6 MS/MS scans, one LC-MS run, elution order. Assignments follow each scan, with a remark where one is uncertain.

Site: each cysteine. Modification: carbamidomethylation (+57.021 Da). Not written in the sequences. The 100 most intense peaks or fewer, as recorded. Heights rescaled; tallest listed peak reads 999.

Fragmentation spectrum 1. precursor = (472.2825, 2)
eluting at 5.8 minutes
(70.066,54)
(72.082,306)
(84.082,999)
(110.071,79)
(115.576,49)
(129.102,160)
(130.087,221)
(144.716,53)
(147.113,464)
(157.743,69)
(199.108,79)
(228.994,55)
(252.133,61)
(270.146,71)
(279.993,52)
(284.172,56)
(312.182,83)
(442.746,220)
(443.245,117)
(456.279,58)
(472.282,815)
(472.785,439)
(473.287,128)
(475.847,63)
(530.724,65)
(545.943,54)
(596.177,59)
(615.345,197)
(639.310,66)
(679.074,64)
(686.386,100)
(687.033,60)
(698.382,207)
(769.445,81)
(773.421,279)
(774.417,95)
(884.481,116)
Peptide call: not identified

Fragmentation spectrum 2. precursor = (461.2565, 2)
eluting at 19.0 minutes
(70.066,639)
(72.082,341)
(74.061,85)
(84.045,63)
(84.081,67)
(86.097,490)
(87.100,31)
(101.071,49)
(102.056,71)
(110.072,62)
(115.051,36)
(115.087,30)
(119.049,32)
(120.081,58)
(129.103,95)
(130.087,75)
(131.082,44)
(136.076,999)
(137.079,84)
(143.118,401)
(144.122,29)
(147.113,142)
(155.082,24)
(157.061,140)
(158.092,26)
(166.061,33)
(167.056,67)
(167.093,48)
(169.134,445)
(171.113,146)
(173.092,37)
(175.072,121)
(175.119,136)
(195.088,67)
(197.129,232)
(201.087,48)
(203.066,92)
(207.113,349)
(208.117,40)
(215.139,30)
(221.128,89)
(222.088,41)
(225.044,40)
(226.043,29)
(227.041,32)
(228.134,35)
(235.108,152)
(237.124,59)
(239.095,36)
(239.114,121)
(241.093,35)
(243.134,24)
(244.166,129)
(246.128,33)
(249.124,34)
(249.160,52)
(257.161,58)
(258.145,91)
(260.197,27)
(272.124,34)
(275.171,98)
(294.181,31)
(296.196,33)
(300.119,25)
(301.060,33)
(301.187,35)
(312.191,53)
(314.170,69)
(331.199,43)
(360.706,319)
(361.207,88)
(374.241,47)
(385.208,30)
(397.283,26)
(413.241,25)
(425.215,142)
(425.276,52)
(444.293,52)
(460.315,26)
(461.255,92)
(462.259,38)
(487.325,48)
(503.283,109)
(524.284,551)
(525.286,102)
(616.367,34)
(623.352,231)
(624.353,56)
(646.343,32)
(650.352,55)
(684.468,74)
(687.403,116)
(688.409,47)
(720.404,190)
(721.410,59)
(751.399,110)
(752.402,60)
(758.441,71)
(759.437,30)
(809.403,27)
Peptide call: YAAELVQK
Est. probability: 0.98
Molecular formula: C42H68N10O13 | Calculated monoisotopic mass: 920.4967 Da
Peaks accounted for: [(147.113, "y1 +K"), (275.171, "y2 +Q"), (374.241, "y3 +V"), (487.325, "y4 +L"), (244.166, "y4++"), (616.367, "y5 +E"), (687.403, "y6 +A"), (758.441, "y7 +A"), (235.108, "b2 +YA"), (129.103, "y1-H2O"), (130.087, "y1-NH3"), (257.161, "y2-H2O"), (258.145, "y2-NH3"), (207.113, "a2"), (461.255, "p++"), (272.124, "int AAE"), (314.170, "int AEL"), (385.208, "int AAEL"), (413.241, "int AELV"), (72.082, "immonium V"), (84.045, "immonium E-H2O"), (84.081, "immonium K-NH3"), (86.097, "immonium L/I"), (101.071, "immonium Q"), (102.056, "immonium E"), (136.076, "immonium Y"), (87.100, "immonium L/I isotope"), (137.079, "immonium Y isotope"), (208.117, "a2 isotope"), (688.409, "y6 isotope")]
Looks chimeric with: SDPVVSYR, charge 2, m/z 461.74; its peaks: y1 175.119, b2 203.066, b3 300.119, y3 425.215, y4 524.284, y5 623.352, y6 720.404

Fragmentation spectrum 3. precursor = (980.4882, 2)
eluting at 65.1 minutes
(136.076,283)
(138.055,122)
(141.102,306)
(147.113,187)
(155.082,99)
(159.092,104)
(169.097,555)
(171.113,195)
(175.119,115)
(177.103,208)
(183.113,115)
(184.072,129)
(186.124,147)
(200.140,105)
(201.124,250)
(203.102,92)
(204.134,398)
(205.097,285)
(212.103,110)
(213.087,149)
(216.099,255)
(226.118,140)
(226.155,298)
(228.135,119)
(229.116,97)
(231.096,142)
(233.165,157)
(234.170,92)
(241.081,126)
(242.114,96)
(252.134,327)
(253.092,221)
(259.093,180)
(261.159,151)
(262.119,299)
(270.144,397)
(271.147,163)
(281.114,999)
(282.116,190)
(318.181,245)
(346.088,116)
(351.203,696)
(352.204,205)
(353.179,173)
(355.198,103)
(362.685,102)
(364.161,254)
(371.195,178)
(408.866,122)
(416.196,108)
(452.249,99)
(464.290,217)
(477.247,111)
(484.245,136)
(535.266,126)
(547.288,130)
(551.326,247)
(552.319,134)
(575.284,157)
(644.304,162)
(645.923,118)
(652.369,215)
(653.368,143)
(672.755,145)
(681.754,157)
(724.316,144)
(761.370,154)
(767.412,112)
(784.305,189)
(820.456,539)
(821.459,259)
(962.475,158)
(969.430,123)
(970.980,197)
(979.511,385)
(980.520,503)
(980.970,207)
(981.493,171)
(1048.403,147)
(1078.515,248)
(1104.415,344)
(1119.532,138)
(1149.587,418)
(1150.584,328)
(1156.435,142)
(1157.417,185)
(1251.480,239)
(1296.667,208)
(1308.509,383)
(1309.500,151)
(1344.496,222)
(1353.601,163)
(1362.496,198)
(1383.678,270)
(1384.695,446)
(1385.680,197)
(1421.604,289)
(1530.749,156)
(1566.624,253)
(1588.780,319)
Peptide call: unidentified

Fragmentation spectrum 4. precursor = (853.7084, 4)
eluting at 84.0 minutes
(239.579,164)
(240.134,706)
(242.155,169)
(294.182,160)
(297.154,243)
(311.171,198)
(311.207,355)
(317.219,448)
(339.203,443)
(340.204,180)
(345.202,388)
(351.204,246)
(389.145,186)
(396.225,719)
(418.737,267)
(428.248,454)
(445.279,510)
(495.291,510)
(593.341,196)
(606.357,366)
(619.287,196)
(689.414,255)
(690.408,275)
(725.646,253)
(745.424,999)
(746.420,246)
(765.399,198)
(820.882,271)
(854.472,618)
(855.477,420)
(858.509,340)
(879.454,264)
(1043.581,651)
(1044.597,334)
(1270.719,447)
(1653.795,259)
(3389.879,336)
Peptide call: unidentified

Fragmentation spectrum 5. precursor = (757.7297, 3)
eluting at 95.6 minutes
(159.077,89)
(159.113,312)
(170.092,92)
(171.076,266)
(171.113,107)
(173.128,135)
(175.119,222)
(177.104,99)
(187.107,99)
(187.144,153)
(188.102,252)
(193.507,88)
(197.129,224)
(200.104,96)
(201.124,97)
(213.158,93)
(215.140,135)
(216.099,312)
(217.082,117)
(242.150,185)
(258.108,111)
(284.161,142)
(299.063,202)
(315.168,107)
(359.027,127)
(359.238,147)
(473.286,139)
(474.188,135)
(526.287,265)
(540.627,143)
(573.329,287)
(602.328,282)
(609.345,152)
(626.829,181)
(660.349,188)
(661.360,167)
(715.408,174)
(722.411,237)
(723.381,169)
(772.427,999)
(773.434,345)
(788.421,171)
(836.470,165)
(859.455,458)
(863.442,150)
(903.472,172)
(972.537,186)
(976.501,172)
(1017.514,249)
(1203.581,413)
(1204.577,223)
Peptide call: no reliable match

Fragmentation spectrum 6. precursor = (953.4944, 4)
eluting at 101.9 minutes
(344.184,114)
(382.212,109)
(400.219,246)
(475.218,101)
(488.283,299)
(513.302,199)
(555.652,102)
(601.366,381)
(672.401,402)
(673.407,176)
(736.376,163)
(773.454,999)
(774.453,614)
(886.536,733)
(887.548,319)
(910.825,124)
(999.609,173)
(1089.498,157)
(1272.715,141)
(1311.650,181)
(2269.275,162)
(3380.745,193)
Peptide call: no peptide assigned
Some peaks fit a peptide that may have been co-isolated: AISQIQEYVDYYGGSGVQHIALNTSDIITAIEALR, charge 4, m/z 953.00; its peaks: b4 400.219, y4 488.283, b5 513.302, y5 601.366, y6 672.401, y7 773.454, y8 886.536

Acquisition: The runs appear to be proteomic (1 µg total) injections of what may be sand samples, possibly extracted with acetic acid. They fall into two groups (e1 and e2) with three runs each. Protease used: trypsin. Fragment ions were generated by HCD.